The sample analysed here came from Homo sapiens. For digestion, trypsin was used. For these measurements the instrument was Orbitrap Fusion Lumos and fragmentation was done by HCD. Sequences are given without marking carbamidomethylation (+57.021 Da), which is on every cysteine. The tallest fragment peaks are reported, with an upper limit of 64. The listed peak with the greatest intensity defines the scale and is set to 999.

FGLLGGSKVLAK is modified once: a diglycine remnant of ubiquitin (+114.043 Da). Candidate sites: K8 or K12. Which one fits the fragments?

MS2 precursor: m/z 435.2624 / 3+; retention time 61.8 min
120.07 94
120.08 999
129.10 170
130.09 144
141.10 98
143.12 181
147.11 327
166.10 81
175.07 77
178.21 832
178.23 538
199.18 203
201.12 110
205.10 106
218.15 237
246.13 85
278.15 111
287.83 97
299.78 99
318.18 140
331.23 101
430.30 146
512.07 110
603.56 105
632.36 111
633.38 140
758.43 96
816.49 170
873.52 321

Site = K8; peptide = FGLLGGSK[GG]VLAK. There is a fit between y1 at 147.11, y2 at 218.15 and y4 at 430.30 and K8, and none between y1 at 147.11, y2 at 218.15 and y4 at 430.30 and K12.

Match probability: 0.99
Peak annotations: y1 (147.11); y2 (218.15); y3 (331.23); y4 (430.30); y7 (816.49); y8 (873.52); b2 (205.10); b3 (318.18); y1-H2O (129.10); y1-NH3 (130.09); y2-NH3 (201.12); imm F (120.08)